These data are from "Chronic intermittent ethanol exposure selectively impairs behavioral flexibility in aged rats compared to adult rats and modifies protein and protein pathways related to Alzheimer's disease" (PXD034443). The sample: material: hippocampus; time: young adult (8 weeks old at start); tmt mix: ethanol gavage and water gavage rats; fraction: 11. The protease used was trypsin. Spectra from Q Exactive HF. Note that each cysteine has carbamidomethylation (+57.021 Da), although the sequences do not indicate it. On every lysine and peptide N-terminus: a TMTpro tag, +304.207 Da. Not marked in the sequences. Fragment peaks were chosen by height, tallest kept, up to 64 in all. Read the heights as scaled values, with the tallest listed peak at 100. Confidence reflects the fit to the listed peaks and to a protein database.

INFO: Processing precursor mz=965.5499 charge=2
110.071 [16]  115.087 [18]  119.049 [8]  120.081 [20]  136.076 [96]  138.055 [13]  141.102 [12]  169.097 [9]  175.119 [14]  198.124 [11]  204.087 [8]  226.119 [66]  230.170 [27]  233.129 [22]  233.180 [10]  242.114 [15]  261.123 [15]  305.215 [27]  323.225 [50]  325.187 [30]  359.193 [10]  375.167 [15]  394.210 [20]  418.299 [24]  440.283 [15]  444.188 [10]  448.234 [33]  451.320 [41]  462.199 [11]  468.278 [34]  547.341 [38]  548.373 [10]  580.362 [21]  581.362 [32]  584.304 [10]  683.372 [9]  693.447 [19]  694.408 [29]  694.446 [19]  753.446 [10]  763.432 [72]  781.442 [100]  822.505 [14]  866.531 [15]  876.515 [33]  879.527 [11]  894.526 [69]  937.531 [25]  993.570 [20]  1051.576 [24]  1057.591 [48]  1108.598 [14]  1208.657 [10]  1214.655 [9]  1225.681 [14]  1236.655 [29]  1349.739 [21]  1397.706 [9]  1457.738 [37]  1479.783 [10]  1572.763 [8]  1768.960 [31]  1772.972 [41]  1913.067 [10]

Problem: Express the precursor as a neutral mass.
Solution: Taking the proton mass 1.00728 off the m/z and then multiplying by 2 gives 1929.085 Da.

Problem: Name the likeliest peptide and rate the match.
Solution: YLLQDNWLEK
Reliability: 99%

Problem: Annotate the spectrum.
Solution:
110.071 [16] [?]  115.087 [18] [?]  119.049 [8] [?]  120.081 [20] [?]  136.076 [96] [immonium Y]  138.055 [13] [?]  141.102 [12] [?]  169.097 [9] [?]  175.119 [14] [?]  198.124 [11] [?]  204.087 [8] [?]  226.119 [66] [?]  230.170 [27] [?]  233.129 [22] [?]  233.180 [10] [?]  242.114 [15] [?]  261.123 [15] [?]  305.215 [27] [cleaved tag]  323.225 [50] [?]  325.187 [30] [?]  359.193 [10] [?]  375.167 [15] [?]  394.210 [20] [?]  418.299 [24] [?]  440.283 [15] [a1]  444.188 [10] [?]  448.234 [33] [?]  451.320 [41] [y1]  462.199 [11] [?]  468.278 [34] [b1]  547.341 [38] [?]  548.373 [10] [?]  580.362 [21] [y2]  581.362 [32] [b2]  584.304 [10] [?]  683.372 [9] [?]  693.447 [19] [y3]  694.408 [29] [?]  694.446 [19] [b3]  753.446 [10] [?]  763.432 [72] [?]  781.442 [100] [?]  822.505 [14] [b4]  866.531 [15] [?]  876.515 [33] [?]  879.527 [11] [y4]  894.526 [69] [?]  937.531 [25] [b5]  993.570 [20] [y5]  1051.576 [24] [b6]  1057.591 [48] [?]  1108.598 [14] [y6]  1208.657 [10] [?]  1214.655 [9] [?]  1225.681 [14] [?]  1236.655 [29] [y7]  1349.739 [21] [y8]  1397.706 [9] [?]  1457.738 [37] [?]  1479.783 [10] [b9]  1572.763 [8] [?]  1768.960 [31] [?]  1772.972 [41] [?]  1913.067 [10] [?]